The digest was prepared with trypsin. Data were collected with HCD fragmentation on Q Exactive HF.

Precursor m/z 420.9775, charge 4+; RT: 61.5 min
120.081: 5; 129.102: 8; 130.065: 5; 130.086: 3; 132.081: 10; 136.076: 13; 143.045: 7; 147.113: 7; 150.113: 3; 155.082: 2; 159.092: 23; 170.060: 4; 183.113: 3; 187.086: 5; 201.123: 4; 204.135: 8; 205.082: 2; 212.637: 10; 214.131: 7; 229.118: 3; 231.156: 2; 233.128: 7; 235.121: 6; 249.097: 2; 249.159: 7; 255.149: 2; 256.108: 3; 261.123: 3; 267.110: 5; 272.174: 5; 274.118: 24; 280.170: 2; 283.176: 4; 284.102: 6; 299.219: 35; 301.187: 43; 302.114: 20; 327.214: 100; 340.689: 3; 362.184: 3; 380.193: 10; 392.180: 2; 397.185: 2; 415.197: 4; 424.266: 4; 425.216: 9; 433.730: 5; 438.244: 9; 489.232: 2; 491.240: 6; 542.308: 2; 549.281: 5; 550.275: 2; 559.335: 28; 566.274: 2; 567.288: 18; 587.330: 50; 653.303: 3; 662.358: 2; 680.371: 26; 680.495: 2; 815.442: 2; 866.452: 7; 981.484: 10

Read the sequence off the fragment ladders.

From precursor m/z 420.9775 and charge 4+, the neutral mass comes to 1679.881 Da.

Here is the y series, read from the C-terminus and starting from water plus a proton (19.018):
y1 147.113: +128.095 = K
y2 204.135: +57.022 = G
y3 301.187: +97.052 = P
y4 438.244: +137.057 = H
y5 567.288: +129.044 = E
y6 680.371: +113.083 = L/I
y7 866.452: +186.081 = W
y8 981.484: +115.032 = D
MH+ - last y ion: 699.40 = an unread stretch

b ladder as read from the N-terminus, with a proton (1.007) as the base:
b2 214.131: +213.124 = a gap consistent with G + R, or N + V
b3 327.214: +113.083 = L/I
b4 424.266: +97.052 = P
b5 587.330: +163.064 = Y
b7 815.442: +228.112 = a gap consistent with D + L/I, or E + V, or M + P

Joining the ladders at b 587.330 and y 981.484: 113.08 = L/I

Sequence with mass gaps: [gap 213.124]LPYLDWLEHPGK. Leu and Ile weigh the same, so both are written L.

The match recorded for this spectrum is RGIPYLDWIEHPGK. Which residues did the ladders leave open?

The gap of 213.124 is RG, calculated 213.123.
The peptide's calculated mass is 1679.878 Da.

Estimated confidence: near certain
Peak labels: 129.102 is y(1)-H2O, 130.086 is y(1)-NH3, 136.076 is Y immonium, 147.113 is y(1), 155.082 is PG internal, 159.092 is W immonium, 201.123 is LD-CO internal, 204.135 is y(2), 212.637 is b(4) 2+, 214.131 is b(2), 229.118 is LD internal, 233.128 is PY-CO internal, 235.121 is HP internal, 249.097 is EH-H2O internal, 261.123 is PY internal, 267.110 is EH internal, 274.118 is DW-CO internal, 283.176 is y(3)-H2O, 299.219 is a(3), 301.187 is y(3), 302.114 is DW internal, 327.214 is b(3), 340.689 is y(6) 2+, 362.184 is IEH-H2O internal, 380.193 is IEH internal, 392.180 is YLD internal, 415.197 is LDW internal, 424.266 is b(4), 425.216 is y(7)-NH3 2+, 433.730 is y(7) 2+, 438.244 is y(4), 489.232 is PYLD internal, 491.240 is y(8) 2+, 549.281 is y(5)-H2O, 559.335 is a(5), 566.274 is WIEH internal, 567.288 is y(5), 587.330 is b(5), 662.358 is y(6)-H2O, 680.371 is y(6), 815.442 is b(7), 866.452 is y(7), 981.484 is y(8)